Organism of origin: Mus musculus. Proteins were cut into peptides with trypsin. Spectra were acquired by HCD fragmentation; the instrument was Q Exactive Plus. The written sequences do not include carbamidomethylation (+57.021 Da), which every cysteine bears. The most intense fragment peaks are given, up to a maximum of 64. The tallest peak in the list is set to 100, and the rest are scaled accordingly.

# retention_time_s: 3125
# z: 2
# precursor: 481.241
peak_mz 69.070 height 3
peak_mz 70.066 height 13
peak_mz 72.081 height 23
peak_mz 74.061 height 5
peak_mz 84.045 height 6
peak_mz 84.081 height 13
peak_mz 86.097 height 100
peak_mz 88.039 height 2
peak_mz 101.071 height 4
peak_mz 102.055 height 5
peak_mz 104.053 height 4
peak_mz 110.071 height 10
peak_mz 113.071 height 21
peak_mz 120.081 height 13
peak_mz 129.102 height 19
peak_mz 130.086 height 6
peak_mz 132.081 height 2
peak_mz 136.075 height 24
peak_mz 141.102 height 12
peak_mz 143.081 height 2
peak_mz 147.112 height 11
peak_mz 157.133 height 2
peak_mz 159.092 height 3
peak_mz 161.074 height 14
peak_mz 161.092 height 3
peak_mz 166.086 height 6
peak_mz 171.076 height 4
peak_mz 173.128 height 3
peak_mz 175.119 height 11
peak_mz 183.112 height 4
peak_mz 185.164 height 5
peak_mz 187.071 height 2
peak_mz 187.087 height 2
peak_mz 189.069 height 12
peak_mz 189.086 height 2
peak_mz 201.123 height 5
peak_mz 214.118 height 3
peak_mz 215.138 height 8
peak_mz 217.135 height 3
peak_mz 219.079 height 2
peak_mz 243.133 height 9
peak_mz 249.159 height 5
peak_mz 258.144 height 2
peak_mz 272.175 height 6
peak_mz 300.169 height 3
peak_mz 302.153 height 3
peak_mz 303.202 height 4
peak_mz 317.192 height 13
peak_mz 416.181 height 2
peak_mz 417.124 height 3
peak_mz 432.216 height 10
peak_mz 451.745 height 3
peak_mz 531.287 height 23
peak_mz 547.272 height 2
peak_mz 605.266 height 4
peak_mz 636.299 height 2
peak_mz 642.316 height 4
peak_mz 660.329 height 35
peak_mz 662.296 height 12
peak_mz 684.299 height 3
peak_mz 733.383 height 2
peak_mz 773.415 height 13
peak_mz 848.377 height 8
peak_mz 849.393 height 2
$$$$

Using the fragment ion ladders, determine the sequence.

Charge 2+ and m/z 481.241 put the neutral mass of the precursor at 960.467 Da.

We read the y series from the C-terminus, starting from water plus a proton (19.018):
y1 175.119: +156.101 = R
y3 317.192: +142.073 = tentatively A + A
y4 432.216: +115.024 = D
y5 531.287: +99.071 = V
y6 660.329: +129.042 = E
y7 773.415: +113.086 = L/I
From the end of the y ladder to the whole peptide (MH+): 188.06 = a gap that fits G + M, or S + T (order open)

b series, N-terminal residue first, counted from a proton (1.007):
b2 189.069: +188.062 = a gap that fits G + M, or S + T (order open)
b3 302.153: +113.084 = L/I

Reading, N- to C-terminus: {188.062}LEVD{142.073}R (unresolved stretches are given as masses). L = Leu or Ile.

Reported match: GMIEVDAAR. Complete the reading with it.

GM weighs 188.062, for the gap of 188.062.
AA weighs 142.074, for the gap of 142.073.
Its calculated mass is 960.470 Da, and the precursor gives 960.467.

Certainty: very strong, 99%
Fragment ions:
72.081 → Imm-V
84.045 → Imm-E-18
86.097 → Imm-L/I
88.039 → Imm-D
102.055 → Imm-E
104.053 → Imm-M
143.081 → internal-AA
161.074 → a2
175.119 → y1
187.071 → internal-DA
189.069 → b2
215.138 → internal-IE-28
243.133 → internal-IE
300.169 → y3-17
302.153 → b3
317.192 → y3
432.216 → y4
531.287 → y5
642.316 → y6-18
660.329 → y6
773.415 → y7